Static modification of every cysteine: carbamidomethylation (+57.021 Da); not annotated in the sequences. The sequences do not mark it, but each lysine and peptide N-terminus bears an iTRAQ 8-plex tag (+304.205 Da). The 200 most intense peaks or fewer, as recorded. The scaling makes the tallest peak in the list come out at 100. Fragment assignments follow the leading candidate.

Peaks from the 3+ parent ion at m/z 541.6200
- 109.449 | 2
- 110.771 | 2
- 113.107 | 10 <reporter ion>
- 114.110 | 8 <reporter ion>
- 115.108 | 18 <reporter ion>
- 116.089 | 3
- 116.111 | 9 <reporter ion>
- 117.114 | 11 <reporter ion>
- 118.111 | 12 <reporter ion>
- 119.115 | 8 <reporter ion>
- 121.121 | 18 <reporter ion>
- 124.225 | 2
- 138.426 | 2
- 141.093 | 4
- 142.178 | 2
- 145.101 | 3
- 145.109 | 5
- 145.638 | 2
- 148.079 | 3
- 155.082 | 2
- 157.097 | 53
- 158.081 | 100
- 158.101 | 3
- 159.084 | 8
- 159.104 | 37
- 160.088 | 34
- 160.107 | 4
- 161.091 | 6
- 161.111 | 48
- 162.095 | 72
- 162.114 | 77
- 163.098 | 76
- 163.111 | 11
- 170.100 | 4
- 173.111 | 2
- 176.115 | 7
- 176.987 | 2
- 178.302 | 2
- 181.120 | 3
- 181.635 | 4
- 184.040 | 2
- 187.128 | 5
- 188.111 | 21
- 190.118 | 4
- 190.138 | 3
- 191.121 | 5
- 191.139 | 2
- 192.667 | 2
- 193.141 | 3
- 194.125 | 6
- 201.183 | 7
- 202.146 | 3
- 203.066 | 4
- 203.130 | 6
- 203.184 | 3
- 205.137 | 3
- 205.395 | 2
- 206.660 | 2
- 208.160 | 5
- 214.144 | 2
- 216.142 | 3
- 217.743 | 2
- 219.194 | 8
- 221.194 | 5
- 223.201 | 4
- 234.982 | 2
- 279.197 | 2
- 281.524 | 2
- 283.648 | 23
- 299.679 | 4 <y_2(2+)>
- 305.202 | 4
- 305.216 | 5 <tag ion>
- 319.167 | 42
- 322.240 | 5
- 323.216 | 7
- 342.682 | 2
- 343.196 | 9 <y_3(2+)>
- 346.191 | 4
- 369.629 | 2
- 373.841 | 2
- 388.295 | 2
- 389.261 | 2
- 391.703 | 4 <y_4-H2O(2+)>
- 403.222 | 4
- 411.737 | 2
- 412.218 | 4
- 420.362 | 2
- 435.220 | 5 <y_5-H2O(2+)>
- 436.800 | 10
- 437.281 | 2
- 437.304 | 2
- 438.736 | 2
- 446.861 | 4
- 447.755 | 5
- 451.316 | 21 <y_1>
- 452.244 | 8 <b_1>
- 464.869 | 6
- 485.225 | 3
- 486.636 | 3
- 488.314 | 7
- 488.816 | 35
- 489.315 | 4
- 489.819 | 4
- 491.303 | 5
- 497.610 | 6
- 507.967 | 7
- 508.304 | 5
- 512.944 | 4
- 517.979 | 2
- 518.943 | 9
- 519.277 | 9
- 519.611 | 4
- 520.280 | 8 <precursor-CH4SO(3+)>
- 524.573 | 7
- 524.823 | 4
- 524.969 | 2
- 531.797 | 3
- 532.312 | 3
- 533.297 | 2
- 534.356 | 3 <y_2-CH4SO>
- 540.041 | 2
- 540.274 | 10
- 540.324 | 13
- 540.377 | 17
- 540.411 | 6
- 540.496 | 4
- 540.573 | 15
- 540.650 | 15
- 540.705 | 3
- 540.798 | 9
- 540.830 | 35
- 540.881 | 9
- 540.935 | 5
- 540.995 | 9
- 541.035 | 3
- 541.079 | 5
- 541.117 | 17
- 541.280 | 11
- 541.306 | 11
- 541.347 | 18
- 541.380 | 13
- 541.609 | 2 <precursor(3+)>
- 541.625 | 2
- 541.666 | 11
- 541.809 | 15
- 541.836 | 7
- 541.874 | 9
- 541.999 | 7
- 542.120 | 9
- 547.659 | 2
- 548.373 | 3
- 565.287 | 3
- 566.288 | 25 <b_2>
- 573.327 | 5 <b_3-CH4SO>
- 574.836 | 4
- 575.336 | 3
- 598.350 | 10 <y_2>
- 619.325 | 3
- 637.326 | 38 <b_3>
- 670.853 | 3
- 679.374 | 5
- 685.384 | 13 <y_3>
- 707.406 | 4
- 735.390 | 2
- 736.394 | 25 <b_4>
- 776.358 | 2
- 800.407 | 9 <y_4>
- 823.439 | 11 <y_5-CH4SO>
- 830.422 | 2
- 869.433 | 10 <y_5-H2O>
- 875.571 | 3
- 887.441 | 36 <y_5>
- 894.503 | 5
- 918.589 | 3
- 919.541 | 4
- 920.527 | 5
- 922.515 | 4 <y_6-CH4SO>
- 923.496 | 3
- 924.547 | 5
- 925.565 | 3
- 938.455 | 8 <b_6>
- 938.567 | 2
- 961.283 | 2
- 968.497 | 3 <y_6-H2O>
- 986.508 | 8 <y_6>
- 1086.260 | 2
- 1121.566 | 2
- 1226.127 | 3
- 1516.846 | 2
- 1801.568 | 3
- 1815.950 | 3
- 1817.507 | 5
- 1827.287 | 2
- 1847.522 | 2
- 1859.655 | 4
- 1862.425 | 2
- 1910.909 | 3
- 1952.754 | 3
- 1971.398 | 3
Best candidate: M[+15.9949]NAVSDSM[+15.9949]K (very strong, 99%)
PTMs: oxidation on M1 and oxidation on M8
Chemical formula: C52[13C]14H115N17[15N]2O23S2
Calculated monoisotopic mass: 1621.8265 Da
Error: +7.2 ppm
Bond coverage: 8 of 8
Precursor neutral mass: 1621.838 Da

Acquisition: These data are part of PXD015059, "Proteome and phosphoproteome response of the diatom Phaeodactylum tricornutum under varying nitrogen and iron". Sampled organism(s): Phaeodactylum tricornutum. Sample details: material: cells; fraction: fraction 3. The spectra were recorded on LTQ Orbitrap Velos.